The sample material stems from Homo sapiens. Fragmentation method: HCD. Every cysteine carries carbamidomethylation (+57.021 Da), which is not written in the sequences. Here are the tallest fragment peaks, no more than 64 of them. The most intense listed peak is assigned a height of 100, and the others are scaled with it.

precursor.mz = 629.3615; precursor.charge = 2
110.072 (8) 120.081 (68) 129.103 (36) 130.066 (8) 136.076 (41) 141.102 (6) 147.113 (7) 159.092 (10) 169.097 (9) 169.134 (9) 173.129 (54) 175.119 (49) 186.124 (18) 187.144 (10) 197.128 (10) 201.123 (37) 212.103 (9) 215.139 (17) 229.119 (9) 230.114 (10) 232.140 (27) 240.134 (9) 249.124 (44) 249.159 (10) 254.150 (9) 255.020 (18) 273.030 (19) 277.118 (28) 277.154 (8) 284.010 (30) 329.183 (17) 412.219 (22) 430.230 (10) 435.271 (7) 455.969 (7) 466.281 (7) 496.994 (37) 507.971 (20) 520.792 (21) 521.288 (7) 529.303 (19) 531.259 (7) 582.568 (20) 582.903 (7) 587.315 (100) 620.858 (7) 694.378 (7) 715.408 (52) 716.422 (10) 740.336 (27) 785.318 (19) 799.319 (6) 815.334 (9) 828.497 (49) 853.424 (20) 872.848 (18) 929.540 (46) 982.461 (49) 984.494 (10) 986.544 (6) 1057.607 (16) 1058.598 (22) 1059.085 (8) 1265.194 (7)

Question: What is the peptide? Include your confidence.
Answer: SLQTLKPVTDR 0.99

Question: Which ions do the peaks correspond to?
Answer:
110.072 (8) [unassigned] 120.081 (68) [unassigned] 129.103 (36) [unassigned] 130.066 (8) [unassigned] 136.076 (41) [unassigned] 141.102 (6) [unassigned] 147.113 (7) [unassigned] 159.092 (10) [unassigned] 169.097 (9) [unassigned] 169.134 (9) [unassigned] 173.129 (54) [a2] 175.119 (49) [y1] 186.124 (18) [unassigned] 187.144 (10) [unassigned] 197.128 (10) [unassigned] 201.123 (37) [b2] 212.103 (9) [unassigned] 215.139 (17) [unassigned] 229.119 (9) [unassigned] 230.114 (10) [unassigned] 232.140 (27) [unassigned] 240.134 (9) [unassigned] 249.124 (44) [unassigned] 249.159 (10) [unassigned] 254.150 (9) [unassigned] 255.020 (18) [unassigned] 273.030 (19) [unassigned] 277.118 (28) [unassigned] 277.154 (8) [unassigned] 284.010 (30) [unassigned] 329.183 (17) [b3] 412.219 (22) [b4-H2O] 430.230 (10) [b4] 435.271 (7) [unassigned] 455.969 (7) [unassigned] 466.281 (7) [unassigned] 496.994 (37) [unassigned] 507.971 (20) [unassigned] 520.792 (21) [y9-NH3²⁺] 521.288 (7) [unassigned] 529.303 (19) [y9²⁺] 531.259 (7) [unassigned] 582.568 (20) [unassigned] 582.903 (7) [unassigned] 587.315 (100) [y5] 620.858 (7) [unassigned] 694.378 (7) [unassigned] 715.408 (52) [y6] 716.422 (10) [unassigned] 740.336 (27) [unassigned] 785.318 (19) [unassigned] 799.319 (6) [unassigned] 815.334 (9) [unassigned] 828.497 (49) [y7] 853.424 (20) [unassigned] 872.848 (18) [unassigned] 929.540 (46) [y8] 982.461 (49) [unassigned] 984.494 (10) [unassigned] 986.544 (6) [unassigned] 1057.607 (16) [y9] 1058.598 (22) [unassigned] 1059.085 (8) [unassigned] 1265.194 (7) [unassigned]